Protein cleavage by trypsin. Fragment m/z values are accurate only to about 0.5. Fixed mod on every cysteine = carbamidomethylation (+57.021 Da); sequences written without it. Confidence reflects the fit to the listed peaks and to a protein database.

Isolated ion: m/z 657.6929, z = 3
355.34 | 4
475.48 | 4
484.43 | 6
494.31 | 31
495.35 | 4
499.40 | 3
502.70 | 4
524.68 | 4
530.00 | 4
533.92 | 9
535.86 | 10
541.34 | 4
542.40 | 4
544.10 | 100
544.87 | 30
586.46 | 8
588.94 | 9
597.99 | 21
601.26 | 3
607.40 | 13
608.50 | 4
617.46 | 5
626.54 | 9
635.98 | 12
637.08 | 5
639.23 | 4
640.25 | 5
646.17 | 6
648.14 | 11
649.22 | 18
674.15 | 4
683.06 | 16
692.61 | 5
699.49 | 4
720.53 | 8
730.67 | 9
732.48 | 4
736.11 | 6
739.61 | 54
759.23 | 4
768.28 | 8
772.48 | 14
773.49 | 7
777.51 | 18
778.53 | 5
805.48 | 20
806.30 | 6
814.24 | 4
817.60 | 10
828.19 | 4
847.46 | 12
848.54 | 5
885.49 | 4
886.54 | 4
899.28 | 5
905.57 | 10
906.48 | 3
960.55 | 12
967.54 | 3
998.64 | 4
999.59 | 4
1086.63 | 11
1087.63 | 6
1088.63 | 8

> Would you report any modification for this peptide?
Nope.

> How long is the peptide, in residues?
Its length is 18 residues.

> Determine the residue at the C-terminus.
R, arginine.

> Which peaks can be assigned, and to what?
y5 = 607.40 | y6 = 720.53 | y7 = 777.51 | y8 = 905.57 | b9 = 967.54 | b9 2+ = 484.43 | b10 2+ = 533.92 | b11 2+ = 597.99 | b12 2+ = 626.54 | b13 2+ = 683.06 | b15 2+ = 768.28 | b16 2+ = 817.60 | y10-NH3 = 1086.63 | b11-H2O 2+ = 588.94 | y4 or b4 = 494.31 | b14-H2O 2+ or y14-H2O 2+ = 730.67 | y14 2+ or b14 2+ = 739.61 | y5 isotope = 608.50 | y7 isotope = 778.53 | y8 isotope = 906.48 | y10-NH3 isotope = 1087.63

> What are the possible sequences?
EHVKDSATVVQGILGVYR
Probability correct: 99%
Runners-up: none in contention

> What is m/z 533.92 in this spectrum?
Ion b10 2+ is the peak at m/z 533.92: the first 10 residues (EHVKDSATVV), charge 2+.

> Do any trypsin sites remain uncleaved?
1 (after K4).

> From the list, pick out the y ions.
y5, y6, y7 and y8.